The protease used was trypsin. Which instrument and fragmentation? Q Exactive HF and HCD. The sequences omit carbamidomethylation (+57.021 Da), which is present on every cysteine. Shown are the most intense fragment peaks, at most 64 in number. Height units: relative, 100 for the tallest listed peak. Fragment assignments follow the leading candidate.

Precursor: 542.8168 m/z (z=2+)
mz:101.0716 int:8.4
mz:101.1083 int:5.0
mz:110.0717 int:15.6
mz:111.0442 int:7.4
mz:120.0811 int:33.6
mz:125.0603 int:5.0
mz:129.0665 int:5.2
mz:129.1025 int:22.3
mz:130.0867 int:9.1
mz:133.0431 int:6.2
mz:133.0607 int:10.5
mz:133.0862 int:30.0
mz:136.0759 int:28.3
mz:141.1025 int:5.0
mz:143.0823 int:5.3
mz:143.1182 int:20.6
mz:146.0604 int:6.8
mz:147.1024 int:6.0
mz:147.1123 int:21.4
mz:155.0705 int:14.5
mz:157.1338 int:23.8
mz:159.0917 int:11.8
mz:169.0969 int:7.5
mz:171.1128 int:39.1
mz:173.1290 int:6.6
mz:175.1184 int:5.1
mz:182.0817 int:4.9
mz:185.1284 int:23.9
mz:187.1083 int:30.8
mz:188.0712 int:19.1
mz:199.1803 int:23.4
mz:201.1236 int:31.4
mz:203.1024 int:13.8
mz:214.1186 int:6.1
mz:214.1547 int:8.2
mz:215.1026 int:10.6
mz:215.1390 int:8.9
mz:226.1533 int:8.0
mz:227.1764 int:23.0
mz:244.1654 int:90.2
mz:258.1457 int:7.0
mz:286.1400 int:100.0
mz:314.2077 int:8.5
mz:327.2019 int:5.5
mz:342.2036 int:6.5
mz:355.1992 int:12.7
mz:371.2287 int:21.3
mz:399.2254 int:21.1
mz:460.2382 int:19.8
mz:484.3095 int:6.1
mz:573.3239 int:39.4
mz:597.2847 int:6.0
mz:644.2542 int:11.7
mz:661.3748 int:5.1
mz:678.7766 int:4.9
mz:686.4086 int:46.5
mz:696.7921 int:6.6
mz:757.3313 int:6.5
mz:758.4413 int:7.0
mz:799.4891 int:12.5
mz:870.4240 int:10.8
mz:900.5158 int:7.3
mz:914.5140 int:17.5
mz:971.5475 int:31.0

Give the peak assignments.
147.1123 [y1+ +K]; 244.1654 [y2+ +P]; 460.2382 [y4+ +SE]; 573.3239 [y5+ +I]; 686.4086 [y6+ +I]; 799.4891 [y7+ +I]; 914.5140 [y8+ +D]; 971.5475 [y9+ +G]; 171.1128 [b2+ +LG]; 286.1400 [b3+ +D]; 399.2254 [b4+ +I]; 129.1025 [y1-H2O+]; 130.0867 [y1-NH3+]; 226.1533 [y2-H2O+]; 355.1992 [y3-H2O+]; 143.1182 [a2+]; 258.1457 [a3+]; 371.2287 [a4+]; 173.1290 [internal IS-CO]; 199.1803 [internal II-CO]; 201.1236 [internal IS]; 227.1764 [internal II]; 314.2077 [internal IIS]; 342.2036 [internal DII]; 101.1083 [Imm-K]

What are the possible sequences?
  LGDIIISEPK (confidence 0.99)

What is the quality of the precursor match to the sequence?
The theoretical value, m/z 542.8161, yields a relative error of +1.4 ppm.

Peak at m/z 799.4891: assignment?
At m/z 799.4891 the ion is y7+, which denotes the last 7 residues (IIISEPK), charge 1+.